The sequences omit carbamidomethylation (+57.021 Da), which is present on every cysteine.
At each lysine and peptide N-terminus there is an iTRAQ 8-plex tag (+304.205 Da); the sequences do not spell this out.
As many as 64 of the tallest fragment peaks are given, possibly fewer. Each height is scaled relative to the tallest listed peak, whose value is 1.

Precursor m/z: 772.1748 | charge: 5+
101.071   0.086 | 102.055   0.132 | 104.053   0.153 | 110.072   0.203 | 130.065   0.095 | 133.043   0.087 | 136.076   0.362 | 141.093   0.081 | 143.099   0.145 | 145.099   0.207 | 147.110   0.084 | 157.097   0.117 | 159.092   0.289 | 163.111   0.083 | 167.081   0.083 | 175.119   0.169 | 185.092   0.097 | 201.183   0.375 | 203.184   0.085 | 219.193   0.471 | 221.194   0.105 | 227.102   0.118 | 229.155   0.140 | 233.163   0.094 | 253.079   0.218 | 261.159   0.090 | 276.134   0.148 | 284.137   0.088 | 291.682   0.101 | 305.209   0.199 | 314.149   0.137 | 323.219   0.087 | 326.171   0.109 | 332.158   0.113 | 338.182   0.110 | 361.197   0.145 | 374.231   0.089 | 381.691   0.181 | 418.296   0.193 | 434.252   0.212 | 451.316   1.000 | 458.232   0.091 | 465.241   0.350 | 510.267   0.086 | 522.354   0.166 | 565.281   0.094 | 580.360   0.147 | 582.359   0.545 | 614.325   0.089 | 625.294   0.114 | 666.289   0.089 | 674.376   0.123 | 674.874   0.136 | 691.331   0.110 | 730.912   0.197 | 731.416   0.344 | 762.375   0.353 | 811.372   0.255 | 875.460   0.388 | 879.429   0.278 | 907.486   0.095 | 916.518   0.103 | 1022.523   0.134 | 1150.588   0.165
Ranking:
1. CPEALFQPSFLGMESCGIHETTYN[+0.9840]SIMK | low, 40%
2. CPEALFQPSFLGMESCGIHETTYNSIMK selected as M+1 | very low, 30%
The extra dalton could be deamidation or an isotope peak.
Precursor neutral mass: 3855.838 Da
Annotation for the first candidate: y1 (451.316), y2 (582.359), y2++ (291.682), b1 (465.241), b3 (691.331), b4 (762.375), b5 (875.460), b6 (1022.523), b7 (1150.588), int. PSF-H2O (314.149), int. PSF (332.158), immonium Q (101.071), immonium E (102.055), immonium M (104.053), immonium H (110.072), immonium C(cam) (133.043), immonium Y (136.076), whole tag (305.209)

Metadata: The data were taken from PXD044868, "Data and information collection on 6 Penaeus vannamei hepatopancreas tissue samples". The sample originates from Penaeus vannamei. The protease used was trypsin. Spectra were acquired on Q Exactive HF.